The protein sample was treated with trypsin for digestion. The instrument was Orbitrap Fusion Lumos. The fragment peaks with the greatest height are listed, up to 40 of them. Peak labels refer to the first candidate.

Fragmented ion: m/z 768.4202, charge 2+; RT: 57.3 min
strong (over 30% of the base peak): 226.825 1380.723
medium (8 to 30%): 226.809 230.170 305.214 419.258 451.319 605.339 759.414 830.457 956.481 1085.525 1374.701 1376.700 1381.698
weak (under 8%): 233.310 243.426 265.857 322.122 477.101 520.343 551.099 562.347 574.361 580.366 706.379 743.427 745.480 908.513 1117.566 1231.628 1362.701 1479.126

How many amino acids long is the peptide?
Its length is 7 residues.

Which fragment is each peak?
cleaved tag	305.214
b1	419.258
y1	451.319
y2-H2O	562.347
y2	580.366
b2	605.339
b3	706.379
y3	743.427
prec-H2O++	759.414
y4	830.457
b5	956.481
b6	1085.525

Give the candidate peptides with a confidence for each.
(+304.21)-NWTSYEK(+304.21) - 0.99

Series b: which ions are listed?
b1, b2, b3, b5 and b6.

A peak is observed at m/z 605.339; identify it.
That's b2 at m/z 605.339, in other words the first 2 residues (NW), charge 1+.